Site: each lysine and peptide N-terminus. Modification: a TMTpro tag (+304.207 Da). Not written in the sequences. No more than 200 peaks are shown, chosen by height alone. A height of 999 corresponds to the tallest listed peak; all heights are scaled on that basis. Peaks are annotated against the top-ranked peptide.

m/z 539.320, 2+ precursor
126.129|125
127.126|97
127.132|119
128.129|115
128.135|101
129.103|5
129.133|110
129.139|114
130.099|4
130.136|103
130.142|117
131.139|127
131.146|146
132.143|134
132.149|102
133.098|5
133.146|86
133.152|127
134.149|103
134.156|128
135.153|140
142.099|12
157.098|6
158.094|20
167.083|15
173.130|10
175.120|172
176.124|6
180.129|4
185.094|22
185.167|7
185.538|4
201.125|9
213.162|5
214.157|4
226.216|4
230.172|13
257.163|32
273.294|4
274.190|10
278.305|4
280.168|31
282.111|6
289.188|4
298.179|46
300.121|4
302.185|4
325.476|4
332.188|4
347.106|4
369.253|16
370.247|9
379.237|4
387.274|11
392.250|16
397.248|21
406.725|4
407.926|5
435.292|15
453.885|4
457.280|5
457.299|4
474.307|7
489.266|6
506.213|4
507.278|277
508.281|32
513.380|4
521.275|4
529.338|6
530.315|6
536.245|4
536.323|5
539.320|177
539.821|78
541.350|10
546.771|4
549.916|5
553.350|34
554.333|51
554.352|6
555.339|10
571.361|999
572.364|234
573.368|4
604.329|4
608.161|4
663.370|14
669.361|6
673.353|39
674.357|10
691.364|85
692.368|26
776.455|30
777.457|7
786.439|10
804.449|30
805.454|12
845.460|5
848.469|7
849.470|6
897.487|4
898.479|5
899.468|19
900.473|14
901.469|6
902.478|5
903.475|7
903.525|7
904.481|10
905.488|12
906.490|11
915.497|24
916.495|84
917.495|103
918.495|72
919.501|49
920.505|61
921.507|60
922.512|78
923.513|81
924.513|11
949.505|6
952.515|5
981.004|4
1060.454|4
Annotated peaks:
175.120,y1
274.190,y2
387.274,y3
474.307,y4
571.361,y5
392.250,b1
507.278,b2
604.329,b3
691.364,b4
804.449,b5
903.525,b6
158.094,y1-NH3
257.163,y2-NH3
370.247,y3-NH3
457.280,y4-NH3
553.350,y5-H2O
554.333,y5-NH3
669.361,y6-NH3
489.266,b2-H2O
673.353,b4-H2O
786.439,b5-H2O
663.370,a4
776.455,a5
530.315,precursor-H2O^2+
539.320,precursor^2+
157.098,int PS-CO
167.083,int PS-H2O
173.130,int SI-CO
185.094,int PS
185.167,int IV-CO
201.125,int SI
213.162,int IV
280.168,int PSI-H2O
282.111,int DPS-H2O
298.179,int PSI
300.121,int DPS
397.248,int PSIV
126.129,reporter ion
127.126,reporter ion
127.132,reporter ion
128.129,reporter ion
128.135,reporter ion
129.133,reporter ion
129.139,reporter ion
130.136,reporter ion
130.142,reporter ion
131.139,reporter ion
131.146,reporter ion
132.143,reporter ion
132.149,reporter ion
133.146,reporter ion
133.152,reporter ion
134.149,reporter ion
134.156,reporter ion
135.153,reporter ion
176.124,y1 isotope
508.281,b2 isotope
539.821,precursor^2+ isotope
554.352,y5-H2O isotope
555.339,y5-NH3 isotope
572.364,y5 isotope
573.368,y5 2nd isotope
674.357,b4-H2O isotope
692.368,b4 isotope
777.457,a5 isotope
805.454,b5 isotope
Hits:
- SDPSIVR | near certain
Mods: only the fixed ones; Elemental formula: C40[13C]7H81N11[15N]2O15; Theoretical neutral mass: 1076.6151 Da; Bonds covered: 6 of 6; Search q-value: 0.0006; Precursor neutral mass: 1076.625 Da; Residues whose order the peaks leave open: none

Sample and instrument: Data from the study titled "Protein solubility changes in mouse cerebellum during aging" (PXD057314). Biological source: Mus musculus. Proteins were cut into peptides with trypsin. Instrument and fragmentation method: Orbitrap Exploris 480, HCD.